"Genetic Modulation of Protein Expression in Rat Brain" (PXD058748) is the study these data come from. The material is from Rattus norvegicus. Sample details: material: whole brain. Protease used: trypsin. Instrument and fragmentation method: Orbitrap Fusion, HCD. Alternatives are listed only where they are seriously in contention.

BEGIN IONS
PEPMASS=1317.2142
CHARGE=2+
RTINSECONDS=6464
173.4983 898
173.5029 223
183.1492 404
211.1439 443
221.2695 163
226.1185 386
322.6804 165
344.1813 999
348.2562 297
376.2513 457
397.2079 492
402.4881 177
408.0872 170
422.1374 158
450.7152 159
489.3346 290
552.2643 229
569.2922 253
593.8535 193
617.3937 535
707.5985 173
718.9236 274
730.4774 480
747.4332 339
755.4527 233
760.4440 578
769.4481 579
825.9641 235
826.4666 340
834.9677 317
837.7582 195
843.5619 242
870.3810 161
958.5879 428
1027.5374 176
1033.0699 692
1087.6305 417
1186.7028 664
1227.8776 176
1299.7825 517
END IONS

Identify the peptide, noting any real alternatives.
[TMTpro]-ALQLLDEVLHTMPIADPQPLD (99%)

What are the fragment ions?
183.1492 int(PI-CO); 211.1439 int(PI); 226.1185 int(PQ); 344.1813 y3; 348.2562 a1; 376.2513 b1; 397.2079 int(PIAD); 489.3346 b2; 552.2643 y5-NH3; 569.2922 y5; 617.3937 b3; 718.9236 b10++; 730.4774 b4; 760.4440 b11-H2O++; 769.4481 b11++; 825.9641 b12-H2O++; 826.4666 b12-H2O++ iso1; 834.9677 b12++; 843.5619 b5; 958.5879 b6; 1033.0699 b16++; 1087.6305 b7; 1186.7028 b8; 1299.7825 b9

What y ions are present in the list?
y3 and y5.

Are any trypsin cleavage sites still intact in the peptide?
Zero.

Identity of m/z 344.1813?
The ion at m/z 344.1813 is y3, corresponding to the last 3 residues (PLD), charge 1+.